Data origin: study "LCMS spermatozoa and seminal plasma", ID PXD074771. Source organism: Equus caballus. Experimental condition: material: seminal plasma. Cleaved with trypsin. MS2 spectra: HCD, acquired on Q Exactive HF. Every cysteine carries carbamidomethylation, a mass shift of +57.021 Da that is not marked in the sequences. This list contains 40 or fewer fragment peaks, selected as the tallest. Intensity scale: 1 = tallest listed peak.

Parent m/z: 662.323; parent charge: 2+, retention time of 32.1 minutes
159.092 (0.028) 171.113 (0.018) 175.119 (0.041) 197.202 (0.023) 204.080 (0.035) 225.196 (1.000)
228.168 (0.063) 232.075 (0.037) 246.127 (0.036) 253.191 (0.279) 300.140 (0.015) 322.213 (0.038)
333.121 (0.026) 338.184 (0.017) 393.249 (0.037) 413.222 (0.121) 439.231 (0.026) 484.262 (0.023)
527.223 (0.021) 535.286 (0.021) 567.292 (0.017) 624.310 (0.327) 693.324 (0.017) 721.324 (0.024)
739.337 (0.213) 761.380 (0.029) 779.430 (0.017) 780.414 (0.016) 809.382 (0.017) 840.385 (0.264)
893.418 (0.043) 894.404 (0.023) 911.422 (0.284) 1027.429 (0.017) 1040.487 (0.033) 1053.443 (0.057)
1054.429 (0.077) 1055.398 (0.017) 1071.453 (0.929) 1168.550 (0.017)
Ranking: {"(+26.02)-LCLAYGGSDVSR": "40%"}
Measured neutral mass: 1322.631 Da
Peak identities: y1 (175.119); b2 (300.140); b3 (413.222); b4 (484.262); y8 (840.385); y9-H2O (893.418); y9-NH3 (894.404); y9 (911.422)